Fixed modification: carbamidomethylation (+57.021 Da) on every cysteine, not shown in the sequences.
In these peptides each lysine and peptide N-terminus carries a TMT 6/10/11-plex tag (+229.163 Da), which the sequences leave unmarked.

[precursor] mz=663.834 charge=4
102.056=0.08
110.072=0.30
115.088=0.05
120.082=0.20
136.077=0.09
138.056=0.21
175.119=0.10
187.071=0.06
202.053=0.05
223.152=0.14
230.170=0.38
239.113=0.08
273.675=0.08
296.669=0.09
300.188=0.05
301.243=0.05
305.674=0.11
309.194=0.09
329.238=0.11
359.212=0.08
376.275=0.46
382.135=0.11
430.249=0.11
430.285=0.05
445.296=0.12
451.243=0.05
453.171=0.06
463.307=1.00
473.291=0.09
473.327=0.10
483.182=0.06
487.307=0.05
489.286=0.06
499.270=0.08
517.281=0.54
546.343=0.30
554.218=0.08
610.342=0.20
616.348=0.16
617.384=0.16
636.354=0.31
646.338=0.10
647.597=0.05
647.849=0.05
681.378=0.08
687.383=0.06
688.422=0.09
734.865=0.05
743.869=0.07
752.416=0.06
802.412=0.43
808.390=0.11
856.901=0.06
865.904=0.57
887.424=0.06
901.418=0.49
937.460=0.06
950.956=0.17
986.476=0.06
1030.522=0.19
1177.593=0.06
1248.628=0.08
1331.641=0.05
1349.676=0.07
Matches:
#1 VTGEADVEFATHEDAVAAM(+15.99)SK 99%
Calculated mass: 2651.3154 Da
Explained intensity: 74%
Bonds covered: 19 of 20
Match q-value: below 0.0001
Protein: Heterogeneous nuclear ribonucleoprotein H (Hnrnph1, O35737)
Organism: Mus musculus
Observed mass: 2651.307 Da
Residues whose order the peaks leave open: V7-E8
Identified fragments: 102.06 Imm-E, 110.07 Imm-H, 120.08 Imm-F, 187.07 internal-GE, 223.15 y2-18^2, 230.17 tag ion, 239.11 internal-TH, 273.68 y3-64^2, 296.67 y3-18^2, 301.24 a1, 305.67 y3^2, 329.24 b1, 376.28 y1, 382.14 internal-HED, 430.29 b2, 445.30 y2-18, 453.17 internal-HEDA, 463.31 y2, 483.18 internal-THED, 487.31 b3, 546.34 y3-64, 610.34 y3, 616.35 b4, 617.38 y4-64, 681.38 y4, 687.38 b5, 688.42 y5-64, 734.87 b12-18^2, 743.87 b12^2, 752.42 y5, 802.41 b6, 808.39 b13^2, 856.90 b14-18^2, 865.90 b14^2, 901.42 b15^2, 950.96 b16^2, 986.48 b17^2, 1030.52 b8, 1177.59 b9, 1248.63 b10, 1349.68 b11

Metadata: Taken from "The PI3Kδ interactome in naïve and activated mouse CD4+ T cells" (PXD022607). The sample under study is from Mus musculus. Experimental condition: material: CD4+ T cell blasts; extract: streptavidin affinity purification; mixed: p110δ-AviTag vs control pull-down, unstimulated vs TCR-stimulated. Proteolysis: trypsin. Spectra were acquired by HCD fragmentation; the instrument was Q Exactive Plus.